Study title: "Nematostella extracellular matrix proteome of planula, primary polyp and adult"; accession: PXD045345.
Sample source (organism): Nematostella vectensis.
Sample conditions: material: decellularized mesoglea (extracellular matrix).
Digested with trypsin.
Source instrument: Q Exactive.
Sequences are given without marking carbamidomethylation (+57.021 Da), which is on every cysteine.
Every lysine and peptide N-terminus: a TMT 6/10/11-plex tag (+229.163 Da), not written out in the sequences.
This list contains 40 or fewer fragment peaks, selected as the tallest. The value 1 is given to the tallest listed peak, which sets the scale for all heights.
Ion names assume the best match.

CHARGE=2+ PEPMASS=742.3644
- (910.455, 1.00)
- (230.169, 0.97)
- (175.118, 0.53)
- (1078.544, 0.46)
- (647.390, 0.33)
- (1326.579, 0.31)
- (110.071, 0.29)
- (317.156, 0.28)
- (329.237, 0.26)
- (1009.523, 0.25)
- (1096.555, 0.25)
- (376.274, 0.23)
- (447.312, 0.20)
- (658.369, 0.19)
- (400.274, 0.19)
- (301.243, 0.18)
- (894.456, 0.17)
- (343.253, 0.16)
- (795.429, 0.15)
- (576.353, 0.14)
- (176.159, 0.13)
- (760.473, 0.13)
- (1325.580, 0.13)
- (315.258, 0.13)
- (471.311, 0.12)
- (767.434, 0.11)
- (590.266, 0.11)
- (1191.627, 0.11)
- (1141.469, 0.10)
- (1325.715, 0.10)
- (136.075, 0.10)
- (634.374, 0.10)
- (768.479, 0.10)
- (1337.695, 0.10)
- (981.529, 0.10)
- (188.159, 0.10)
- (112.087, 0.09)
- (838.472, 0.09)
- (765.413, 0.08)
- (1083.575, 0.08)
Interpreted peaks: 112.09 -> immonium R-NH3; 136.08 -> immonium Y; 175.12 -> y1; 230.17 -> tag ion; 315.26 -> a1; 343.25 -> b1; 471.31 -> b2; 590.27 -> y4; 634.37 -> b3; 765.41 -> b4; 894.46 -> b5; 1141.47 -> y8
Suggested sequence: IQYMEWNDR (confidence 99%)
Modified residues: only the fixed ones | Precursor error: +0.9 ppm | Protein: Uncharacterized protein (NEMVEDRAFT_v1g238986, A7RKU1) | Organism: Nematostella vectensis | Neutral mass: 1482.714 Da | Residues whose order the peaks leave open: W6-D8